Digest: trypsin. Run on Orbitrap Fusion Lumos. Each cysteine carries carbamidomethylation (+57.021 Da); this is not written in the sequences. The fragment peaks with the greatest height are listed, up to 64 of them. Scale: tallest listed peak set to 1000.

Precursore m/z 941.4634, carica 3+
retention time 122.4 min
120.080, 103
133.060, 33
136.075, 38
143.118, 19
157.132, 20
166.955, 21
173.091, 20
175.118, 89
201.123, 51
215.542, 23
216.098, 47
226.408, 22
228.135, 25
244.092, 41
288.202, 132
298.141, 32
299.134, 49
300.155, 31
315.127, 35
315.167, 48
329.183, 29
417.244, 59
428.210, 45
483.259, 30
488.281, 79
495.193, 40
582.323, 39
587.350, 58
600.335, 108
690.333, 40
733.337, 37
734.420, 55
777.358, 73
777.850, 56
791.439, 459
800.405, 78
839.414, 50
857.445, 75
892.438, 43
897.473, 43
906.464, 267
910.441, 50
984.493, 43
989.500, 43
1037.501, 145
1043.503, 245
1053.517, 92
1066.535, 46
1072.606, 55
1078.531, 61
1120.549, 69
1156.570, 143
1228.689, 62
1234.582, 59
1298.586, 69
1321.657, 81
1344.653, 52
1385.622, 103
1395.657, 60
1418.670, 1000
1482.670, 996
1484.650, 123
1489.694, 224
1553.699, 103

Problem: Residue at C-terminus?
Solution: Arginine (R).

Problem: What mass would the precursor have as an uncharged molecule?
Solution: Multiplying (m/z − 1.00728) by 3 gives a neutral mass of 2821.368 Da.

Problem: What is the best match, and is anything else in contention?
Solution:
#1 TAISQVEAGADIIAPSNM(ox)MDGFVAEIR 90%
#2 TAISQVEAGADIIAPSNMM(ox)DGFVAEIR 10%
Localization is not certain.

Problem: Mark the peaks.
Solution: 120.08 F immonium; 173.09 b2+; 175.12 y1+; 201.12 internal-IS; 216.10 internal-SQ; 228.14 internal-QV; 244.09 internal-GAD; 288.20 y2+; 299.13 internal-PSN; 300.16 internal-VEA; 315.13 internal-AGAD; 315.17 internal-SQV; 329.18 internal-ISQ; 417.24 y3+; 428.21 internal-QVEA; 483.26 b5-H2O+; 488.28 y4+; 582.32 b6-H2O+; 587.35 y5+; 600.34 b6+; 734.42 y6+; 777.36 y14++; 791.44 y7+; 800.41 b8+; 839.41 b9-H2O+; 857.45 b9+; 906.46 y8+; 1037.50 y9+; 1043.50 b11+; 1120.55 y10-CH4SO+; 1156.57 b12+; 1234.58 y11-CH4SO+; 1298.59 y11+; 1385.62 y12+; 1418.67 y13-CH4SO+; 1482.67 y13+; 1553.70 y14+

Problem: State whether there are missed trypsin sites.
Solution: Zero missed sites.

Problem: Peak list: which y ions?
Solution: y1, y2, y3, y4, y5, y6, y7, y8, y9, y11, y12, y13 and y14.

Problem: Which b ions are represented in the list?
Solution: b2, b6, b8, b9, b11 and b12.

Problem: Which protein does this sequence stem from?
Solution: Delta-aminolevulinic acid dehydratase (hemB, P0C1R9), residues 150 to 176 (not unique: other genes encoding it, 2).